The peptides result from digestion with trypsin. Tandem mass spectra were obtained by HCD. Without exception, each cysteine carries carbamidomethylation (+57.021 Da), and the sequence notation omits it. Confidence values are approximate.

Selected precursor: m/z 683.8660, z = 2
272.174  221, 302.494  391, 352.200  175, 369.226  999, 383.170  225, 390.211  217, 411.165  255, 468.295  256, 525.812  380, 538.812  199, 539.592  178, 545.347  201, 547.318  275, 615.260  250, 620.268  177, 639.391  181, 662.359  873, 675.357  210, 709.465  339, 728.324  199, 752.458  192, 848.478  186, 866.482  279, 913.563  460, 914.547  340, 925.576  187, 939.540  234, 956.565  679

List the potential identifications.
DSAHGFLK(carb)VPPR
Reliability: 90%

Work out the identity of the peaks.
369.23 is y3 | 956.57 is y8 | 547.32 is y9²⁺ | 468.30 is y4 | 411.17 is b4 | 615.26 is b6 | 939.54 is y8-NH3 | 383.17 is a4 | 272.17 is y2 | 675.36 is precursor-NH3²⁺ | 538.81 is y9-NH3²⁺ | 639.39 is y5 | 352.20 is y3-NH3

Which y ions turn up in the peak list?
y2, y3, y4, y5, y8 and y9.

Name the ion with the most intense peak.
The signal at m/z 369.226 is annotated y3: the last 3 residues (PPR), charge 1+.

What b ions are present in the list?
b4 and b6.

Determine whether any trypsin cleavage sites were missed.
No.